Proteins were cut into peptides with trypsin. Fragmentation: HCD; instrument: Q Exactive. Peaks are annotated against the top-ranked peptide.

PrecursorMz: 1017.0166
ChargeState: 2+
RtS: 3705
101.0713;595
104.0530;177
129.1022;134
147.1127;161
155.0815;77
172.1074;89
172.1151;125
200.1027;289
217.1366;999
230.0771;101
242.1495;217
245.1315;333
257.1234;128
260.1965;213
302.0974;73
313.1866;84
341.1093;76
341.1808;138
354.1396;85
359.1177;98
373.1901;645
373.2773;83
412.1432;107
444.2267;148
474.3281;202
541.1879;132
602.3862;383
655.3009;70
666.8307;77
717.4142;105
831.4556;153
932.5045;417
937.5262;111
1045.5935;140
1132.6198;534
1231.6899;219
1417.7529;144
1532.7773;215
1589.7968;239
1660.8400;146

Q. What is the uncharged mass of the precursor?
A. It is 2032.019 Da, since (m/z − 1.00728) × 2 gives that value.

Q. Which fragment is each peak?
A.
217.1366 a2+
373.1901 b3+
101.0713 Q immonium
1132.6198 y11+
932.5045 y9+
602.3862 y6+
245.1315 b2+
200.1027 internal-QA
1589.7968 y16+
1231.6899 y12+
242.1495 internal-IQ
1532.7773 y15+
260.1965 y2+
474.3281 y4+
104.0530 M immonium
147.1127 y1+
831.4556 y8+
444.2267 b4+
1660.8400 y17+
1417.7529 y14+
1045.5935 y10+
129.1022 y1-H2O+
257.1234 internal-QAG
717.4142 y7+
230.0771 internal-ND
359.1177 internal-GN[+0.9840]GE
172.1074 internal-QA-CO
313.1866 internal-IQA
373.2773 y3+
302.0974 internal-N[+0.9840]GE

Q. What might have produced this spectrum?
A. MIQAGN[+0.9840]GEVSITNDGATILK (0.99)